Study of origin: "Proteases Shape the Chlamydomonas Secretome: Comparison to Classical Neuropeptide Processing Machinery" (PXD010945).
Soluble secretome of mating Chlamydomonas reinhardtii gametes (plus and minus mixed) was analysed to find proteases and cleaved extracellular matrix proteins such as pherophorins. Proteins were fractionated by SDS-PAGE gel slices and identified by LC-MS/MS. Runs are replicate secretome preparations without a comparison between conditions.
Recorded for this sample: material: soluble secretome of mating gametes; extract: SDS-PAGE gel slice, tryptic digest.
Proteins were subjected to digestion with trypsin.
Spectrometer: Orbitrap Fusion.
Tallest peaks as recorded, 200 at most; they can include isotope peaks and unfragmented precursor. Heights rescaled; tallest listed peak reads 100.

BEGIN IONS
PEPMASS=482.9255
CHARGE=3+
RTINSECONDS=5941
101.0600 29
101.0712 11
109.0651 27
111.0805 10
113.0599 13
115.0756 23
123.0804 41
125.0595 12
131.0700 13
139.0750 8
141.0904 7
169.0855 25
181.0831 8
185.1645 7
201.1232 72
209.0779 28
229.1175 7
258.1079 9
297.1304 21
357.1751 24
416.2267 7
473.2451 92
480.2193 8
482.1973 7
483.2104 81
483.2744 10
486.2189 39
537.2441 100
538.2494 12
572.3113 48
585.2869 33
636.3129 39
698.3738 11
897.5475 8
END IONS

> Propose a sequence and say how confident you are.
  DIQEVLLVGGM[Oxidation]TR (99%)

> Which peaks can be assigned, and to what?
| m/z | ion |
|---|---|
| 480.2193 | y4 |
| 537.2441 | y5 |
| 636.3129 | y6 |
| 229.1175 | b2 |
| 357.1751 | b3 |
| 486.2189 | b4 |
| 585.2869 | b5 |
| 698.3738 | b6 |
| 416.2267 | y4-64 |
| 473.2451 | y5-64 |
| 572.3113 | y6-64 |
| 897.5475 | y9-64 |
| 201.1232 | a2 |
| 258.1079 | internal QE |
| 101.0712 | imm Q |
| 538.2494 | y5 iso1 |

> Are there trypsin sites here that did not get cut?
Zero.